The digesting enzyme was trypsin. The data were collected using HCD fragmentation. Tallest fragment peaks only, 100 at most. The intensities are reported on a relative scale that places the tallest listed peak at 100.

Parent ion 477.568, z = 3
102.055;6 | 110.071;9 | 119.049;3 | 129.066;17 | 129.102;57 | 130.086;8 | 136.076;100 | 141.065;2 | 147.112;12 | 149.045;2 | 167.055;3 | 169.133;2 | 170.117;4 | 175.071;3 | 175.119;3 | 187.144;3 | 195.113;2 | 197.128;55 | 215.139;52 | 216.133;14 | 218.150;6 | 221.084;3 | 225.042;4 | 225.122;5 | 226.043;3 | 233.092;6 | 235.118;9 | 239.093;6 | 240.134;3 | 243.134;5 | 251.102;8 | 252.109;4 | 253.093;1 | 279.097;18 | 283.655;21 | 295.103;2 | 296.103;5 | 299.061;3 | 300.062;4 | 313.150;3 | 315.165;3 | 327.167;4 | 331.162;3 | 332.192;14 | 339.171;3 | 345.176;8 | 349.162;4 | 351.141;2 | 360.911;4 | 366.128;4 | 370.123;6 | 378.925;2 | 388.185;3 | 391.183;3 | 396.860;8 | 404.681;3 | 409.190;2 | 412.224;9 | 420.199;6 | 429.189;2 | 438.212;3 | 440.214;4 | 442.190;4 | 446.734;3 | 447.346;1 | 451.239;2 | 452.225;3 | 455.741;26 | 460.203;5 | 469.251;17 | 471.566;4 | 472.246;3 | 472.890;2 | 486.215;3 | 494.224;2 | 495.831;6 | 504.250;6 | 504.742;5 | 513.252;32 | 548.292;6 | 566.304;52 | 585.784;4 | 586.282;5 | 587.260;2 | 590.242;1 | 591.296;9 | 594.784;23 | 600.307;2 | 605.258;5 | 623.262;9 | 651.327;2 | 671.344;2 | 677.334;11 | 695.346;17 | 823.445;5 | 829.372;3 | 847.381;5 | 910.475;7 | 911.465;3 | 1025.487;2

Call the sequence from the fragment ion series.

The precursor appears at m/z 477.568 with charge 3+; its neutral mass is 1429.682 Da.

y series | from C-terminus | start H2O + H+ (19.018):
y1 147.112: +128.094 = K
y2 218.150: +71.038 = A
y3 332.192: +114.042 = N
y4 469.251: +137.059 = H
y5 566.304: +97.053 = P
y6 695.346: +129.042 = E
y7 823.445: +128.099 = K
y8 910.475: +87.030 = S
End of the y ladder to MH+: 520.21 = an unresolved gap

Together the steps give {520.21}SKEPHNAK, with each open stretch written as its mass.

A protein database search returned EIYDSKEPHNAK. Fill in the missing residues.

EIYD accounts for the 520.21 gap (calc. 520.217).
Its calculated mass is 1429.684 Da, and the precursor gives 1429.682.

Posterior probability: 99%
Peak labels: 102.055 [a1] | 110.071 [immonium H] | 129.102 [y1-H2O] | 130.086 [y1-NH3] | 136.076 [immonium Y] | 147.112 [y1] | 215.139 [a2] | 216.133 [int(SK)] | 218.150 [y2] | 225.122 [b2-H2O] | 235.118 [int(PH)] | 243.134 [b2] | 251.102 [int(YD-CO)] | 252.109 [int(HN)] | 279.097 [int(YD)] | 283.655 [y5(2+)] | 313.150 [int(DSK-H2O)] | 315.165 [y3-NH3] | 327.167 [int(SKE-H2O)] | 331.162 [int(DSK)] | 332.192 [y3] | 339.171 [y6-H2O(2+)] | 345.176 [int(SKE)] | 349.162 [int(PHN)] | 366.128 [int(YDS)] | 388.185 [b3-H2O] | 396.860 [y10(3+)] | 412.224 [y7(2+)] | 420.199 [int(PHNA)] | 446.734 [y8-H2O(2+)] | 451.239 [y4-H2O] | 452.225 [y4-NH3] | 455.741 [y8(2+)] | 460.203 [int(DSKE)] | 469.251 [y4] | 471.566 [precursor-H2O(3+)] | 494.224 [int(YDSK)] | 504.250 [y9-H2O(2+)] | 504.742 [y9-NH3(2+)] | 513.252 [y9(2+)] | 566.304 [y5] | 585.784 [y10-H2O(2+)] | 586.282 [y10-H2O(2+) M+1] | 590.242 [b5-H2O] | 594.784 [y10(2+)] | 651.327 [y11(2+)] | 677.334 [y6-H2O] | 695.346 [y6] | 823.445 [y7] | 847.381 [b7-H2O] | 910.475 [y8]